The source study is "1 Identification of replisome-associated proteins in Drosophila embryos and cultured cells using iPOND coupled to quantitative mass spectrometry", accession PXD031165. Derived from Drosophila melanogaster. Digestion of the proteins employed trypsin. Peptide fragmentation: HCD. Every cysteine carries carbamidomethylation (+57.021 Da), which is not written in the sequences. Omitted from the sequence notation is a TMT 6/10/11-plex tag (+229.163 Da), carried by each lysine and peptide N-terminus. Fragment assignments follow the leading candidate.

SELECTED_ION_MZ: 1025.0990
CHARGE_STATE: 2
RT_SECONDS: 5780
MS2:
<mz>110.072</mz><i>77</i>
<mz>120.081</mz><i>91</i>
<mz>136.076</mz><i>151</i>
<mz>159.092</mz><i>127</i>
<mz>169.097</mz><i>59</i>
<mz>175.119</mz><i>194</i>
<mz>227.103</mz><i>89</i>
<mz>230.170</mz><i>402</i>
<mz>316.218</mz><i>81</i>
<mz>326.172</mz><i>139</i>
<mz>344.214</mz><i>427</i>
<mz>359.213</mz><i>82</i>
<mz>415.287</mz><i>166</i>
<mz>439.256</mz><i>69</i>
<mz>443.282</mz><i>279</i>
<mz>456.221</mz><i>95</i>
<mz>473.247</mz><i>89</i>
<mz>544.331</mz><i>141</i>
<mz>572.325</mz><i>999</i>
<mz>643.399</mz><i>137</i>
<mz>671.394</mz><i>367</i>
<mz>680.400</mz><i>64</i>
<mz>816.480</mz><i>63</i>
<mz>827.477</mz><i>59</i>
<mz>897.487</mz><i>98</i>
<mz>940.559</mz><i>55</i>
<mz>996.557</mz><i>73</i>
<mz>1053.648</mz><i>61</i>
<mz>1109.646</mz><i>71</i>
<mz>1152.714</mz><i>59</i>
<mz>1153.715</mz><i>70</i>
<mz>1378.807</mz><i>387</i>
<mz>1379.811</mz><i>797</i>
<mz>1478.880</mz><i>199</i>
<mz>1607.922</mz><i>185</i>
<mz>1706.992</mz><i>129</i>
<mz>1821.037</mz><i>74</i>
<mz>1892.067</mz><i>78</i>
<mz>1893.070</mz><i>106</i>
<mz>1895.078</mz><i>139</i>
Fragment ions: 175.119 [y1 +R], 473.247 [y5], 827.477 [y9], 940.559 [y10 +I], 1053.648 [y11 +I], 1152.714 [y12 +V], 1378.807 [y14 +PE], 344.214 [b1 +N], 443.282 [b2 +V], 572.325 [b3 +E], 671.394 [b4 +V], 897.487 [b6 +PE], 996.557 [b7 +V], 1109.646 [b8 +I], 456.221 [y5-NH3], 316.218 [a1], 415.287 [a2], 544.331 [a3], 643.399 [a4], 227.103 [internal PE], 326.172 [internal EVP], 439.256 [internal PEVI], 230.170 [whole tag], 1153.715 [y12 isotope]
Leading candidate: NVEVPEVIIGAILGPSGR
ID confidence: 0.99
Modifications: only the fixed ones; Chemical formula: C89[13C]4H158N23[15N]O27; Intensity explained: 66%; Neutral mass: 2048.183 Da; Residues whose order the peaks leave open: P5-E6, G10-L13, G14-G17